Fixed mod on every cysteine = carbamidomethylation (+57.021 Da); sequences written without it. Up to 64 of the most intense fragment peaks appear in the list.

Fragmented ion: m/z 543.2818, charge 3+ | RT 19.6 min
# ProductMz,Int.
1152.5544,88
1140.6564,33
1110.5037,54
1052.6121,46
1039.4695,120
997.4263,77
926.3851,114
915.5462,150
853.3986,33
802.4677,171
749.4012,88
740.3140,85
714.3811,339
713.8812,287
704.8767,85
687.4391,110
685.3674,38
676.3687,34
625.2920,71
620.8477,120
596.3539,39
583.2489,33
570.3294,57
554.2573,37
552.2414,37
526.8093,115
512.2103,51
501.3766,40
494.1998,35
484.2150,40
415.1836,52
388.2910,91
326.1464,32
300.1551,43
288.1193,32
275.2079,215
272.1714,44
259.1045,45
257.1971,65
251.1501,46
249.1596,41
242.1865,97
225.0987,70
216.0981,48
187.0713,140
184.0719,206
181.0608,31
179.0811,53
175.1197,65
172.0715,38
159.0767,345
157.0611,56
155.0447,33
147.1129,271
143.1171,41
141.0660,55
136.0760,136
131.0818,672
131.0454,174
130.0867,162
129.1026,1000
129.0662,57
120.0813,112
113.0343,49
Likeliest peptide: [Carbamyl]-SAGETSHLDGEILKK
Chance of being right: 0.99
PTMs: carbamylation on the N-terminus; Theoretical neutral mass: 1626.8213 Da; Error: +1.4 ppm; Intensity explained: 56%; Species: Homo sapiens; Residues the ladder does not order: G10-E11
Fragment ions:
129.1026  y1-H2O
714.3811  y13++ isotope
713.8812  y13++
147.1129  y1
275.2079  y2
184.0719  b2-H2O
131.0454  b1
802.4677  y7
130.0867  y1-NH3
915.5462  y8
620.8477  y11++
526.8093  y9++
687.4391  y6
388.2910  y3
749.4012  y14++
704.8767  y13-H2O++
257.1971  y2-H2O
570.3294  y10++
415.1836  int. LDGE
1052.6121  y9
259.1045  b3
300.1551  int. GEI
501.3766  y4
685.3674  y12++
676.3687  y12-H2O++
326.1464  int. TSH
288.1193  int. GET

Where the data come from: Derived from Homo sapiens. Spectra were acquired by HCD fragmentation.